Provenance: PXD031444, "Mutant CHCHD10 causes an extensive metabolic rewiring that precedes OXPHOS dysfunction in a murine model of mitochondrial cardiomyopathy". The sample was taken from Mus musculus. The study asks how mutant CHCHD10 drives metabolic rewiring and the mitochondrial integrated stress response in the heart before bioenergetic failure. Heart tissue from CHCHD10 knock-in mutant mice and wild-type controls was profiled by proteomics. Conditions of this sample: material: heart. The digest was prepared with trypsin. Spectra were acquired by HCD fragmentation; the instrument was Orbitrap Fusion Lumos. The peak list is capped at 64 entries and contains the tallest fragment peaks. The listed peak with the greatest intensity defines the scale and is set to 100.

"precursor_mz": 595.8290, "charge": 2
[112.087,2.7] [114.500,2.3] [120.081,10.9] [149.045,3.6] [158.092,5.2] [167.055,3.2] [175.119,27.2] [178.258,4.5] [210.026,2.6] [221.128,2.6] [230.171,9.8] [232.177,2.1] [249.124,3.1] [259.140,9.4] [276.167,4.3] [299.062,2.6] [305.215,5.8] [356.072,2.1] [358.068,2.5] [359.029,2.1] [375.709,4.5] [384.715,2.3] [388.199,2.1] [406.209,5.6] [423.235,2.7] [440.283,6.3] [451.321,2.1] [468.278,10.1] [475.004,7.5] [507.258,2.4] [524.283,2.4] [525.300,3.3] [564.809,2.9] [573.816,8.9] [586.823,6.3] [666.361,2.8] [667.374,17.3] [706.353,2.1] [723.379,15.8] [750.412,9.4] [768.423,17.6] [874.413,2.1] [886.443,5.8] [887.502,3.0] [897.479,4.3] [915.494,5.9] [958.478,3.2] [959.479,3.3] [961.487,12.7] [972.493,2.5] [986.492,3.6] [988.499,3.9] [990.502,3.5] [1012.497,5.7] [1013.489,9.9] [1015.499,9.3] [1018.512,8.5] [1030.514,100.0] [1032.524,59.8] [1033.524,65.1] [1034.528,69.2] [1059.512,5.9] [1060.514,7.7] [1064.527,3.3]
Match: (tmtpro)-YGAATFTR 99%
Bond coverage: 6 of 7
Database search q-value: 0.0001
Observed mass: 1189.643 Da
Residues the ladder does not order: none
Identified fragments: 112.087 is R-NH3 immonium, 120.081 is F immonium, 158.092 is y1-NH3, 175.119 is y1, 259.140 is y2-NH3, 276.167 is y2, 305.215 is cleaved tag, 406.209 is y3-NH3, 423.235 is y3, 440.283 is a1, 468.278 is b1, 507.258 is y4-NH3, 524.283 is y4, 525.300 is b2, 586.823 is parent-H2O 2+, 666.361 is y6, 667.374 is b4, 706.353 is y7-NH3, 723.379 is y7, 750.412 is b5-H2O, 768.423 is b5, 897.479 is b6-H2O, 915.494 is b6